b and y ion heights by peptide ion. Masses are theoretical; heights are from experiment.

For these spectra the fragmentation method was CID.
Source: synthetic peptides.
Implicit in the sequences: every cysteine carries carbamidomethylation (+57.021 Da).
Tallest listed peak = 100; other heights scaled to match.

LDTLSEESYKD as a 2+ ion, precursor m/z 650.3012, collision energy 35
641.278: 100 "y5"
857.352: 61 "y7"
1071.484: 27 "y9"
1038.463: 22 "b9"
770.320: 19 "y6"
425.203: 16 "y3"
512.235: 16 "y4"
970.436: 13 "y8"
583.782: 13 "b10++"
788.367: 12 "b7"
330.166: 11 "b3"
262.140: 9 "y2"
536.246: 8 "y9++"
659.325: 8 "b6"
443.250: 6 "b4"
229.118: 6 "b2"
530.282: 5 "b5"
875.399: 4 "b8"
1186.511: 3 "y10"
1166.558: 2 "b10"
593.759: 1 "y10++"
485.722: 1 "y8++"
429.180: 1 "y7++"
321.142: 1 "y5++"

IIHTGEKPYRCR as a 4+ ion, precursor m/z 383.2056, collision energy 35
472.910: 100 "y11+++"
583.790: 18 "y9++"
227.175: 11 "b2"
440.235: 5 "y6++"
533.267: 4 "y8++"
251.127: 4 "y5+++"
389.529: 4 "y9+++"
364.234: 2 "b3"
504.756: 1 "y7++"
651.346: 1 "b6"
452.568: 1 "b11+++"
652.320: 1 "y10++"
520.282: 1 "b9++"
175.119: 1 "y1"
376.187: 1 "y5++"
438.751: 1 "b8++"
399.224: 1 "b10+++"
335.150: 1 "y2"
465.282: 1 "b4"
182.621: 1 "b3++"
522.303: 1 "b5"
233.145: 1 "b4++"
347.191: 1 "b9+++"
491.251: 1 "y3"
751.367: 1 "y5"
654.314: 1 "y4"
260.485: 1 "b7+++"
326.177: 1 "b6++"
246.129: 1 "y3++"
292.836: 1 "b8+++"
218.776: 1 "y4+++"

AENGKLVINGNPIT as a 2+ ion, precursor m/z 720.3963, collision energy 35
825.483: 100 "b8"
660.867: 85 "b13++"
1110.590: 83 "b11"
604.325: 57 "b12++"
615.310: 56 "y6"
712.399: 54 "b7"
330.202: 40 "y3"
939.526: 28 "b9"
728.394: 24 "y7"
940.546: 19 "y9"
613.330: 15 "b6"
827.462: 14 "y8"
555.799: 12 "b11++"
501.267: 12 "y5"
620.356: 10 "y12++"
444.245: 8 "y4"
500.246: 8 "b5"
996.547: 7 "b10"
1125.663: 3 "y11"
1207.643: 3 "b12"
372.151: 3 "b4"
315.130: 2 "b3"
1239.706: 2 "y12"
470.267: 2 "b9++"
563.335: 2 "y11++"
1068.641: 2 "y10"
413.245: 1 "b8++"
1320.727: 1 "b13"
233.150: 1 "y2"
201.087: 1 "b2"

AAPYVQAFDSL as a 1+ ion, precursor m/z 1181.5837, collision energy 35
1039.510: 100 "y9"
1050.489: 51 "b10"
848.430: 33 "b8"
701.362: 29 "b7"
963.457: 26 "b9"
630.325: 22 "b6"
680.325: 10 "y6"
779.393: 7 "y7"
502.266: 7 "b5"
1110.547: 2 "y10"
481.229: 2 "y4"
403.198: 1 "b4"
552.266: 1 "y5"

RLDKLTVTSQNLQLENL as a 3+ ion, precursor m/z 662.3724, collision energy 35
870.486: 100 "b15++"
927.562: 76 "b8"
805.965: 55 "b14++"
749.423: 35 "b13++"
685.394: 16 "b12++"
488.271: 9 "y4"
616.330: 9 "y5"
246.145: 8 "y2"
628.852: 8 "b11++"
571.830: 5 "b10++"
413.761: 4 "b7++"
375.187: 4 "y3"
464.285: 3 "b8++"
843.457: 3 "y7"
826.515: 2 "b7"
729.414: 2 "y6"
626.398: 2 "b5"
507.801: 2 "b9++"
513.314: 2 "b4"
385.219: 1 "b3"
1058.548: 1 "y9"
1159.595: 1 "y10"
727.446: 1 "b6"
971.516: 1 "y8"
364.227: 1 "b6++"
1142.653: 1 "b10"
270.192: 1 "b2"
800.949: 1 "y14++"
257.161: 1 "b4++"
1014.594: 1 "b9"
1258.664: 1 "y11"
858.462: 1 "y15++"
1256.696: 1 "b11"
193.113: 1 "b3++"

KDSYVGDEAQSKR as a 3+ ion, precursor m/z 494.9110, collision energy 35
359.696: 100 "y6++"
677.815: 98 "y12++"
483.214: 59 "b9++"
620.302: 43 "y11++"
295.174: 43 "y5++"
445.720: 42 "y8++"
765.341: 39 "b7"
589.342: 35 "y5"
417.209: 31 "y7++"
390.246: 29 "y3"
518.305: 24 "y4"
718.384: 20 "y6"
890.433: 18 "y8"
894.384: 15 "b8"
593.293: 15 "b5"
576.786: 14 "y10++"
650.314: 9 "b6"
833.411: 8 "y7"
175.119: 8 "y1"
244.129: 6 "b2"
303.214: 4 "y2"
989.501: 3 "y9"
259.656: 2 "y4++"
965.421: 2 "b9"
654.807: 1 "b12++"
331.161: 1 "b3"
547.243: 1 "b10++"
383.174: 1 "b7++"
166.084: 1 "b3++"
297.150: 1 "b5++"
1093.480: 1 "b10"
195.627: 1 "y3++"
495.254: 1 "y9++"
1180.512: 1 "b11"
325.661: 1 "b6++"
1152.564: 1 "y10"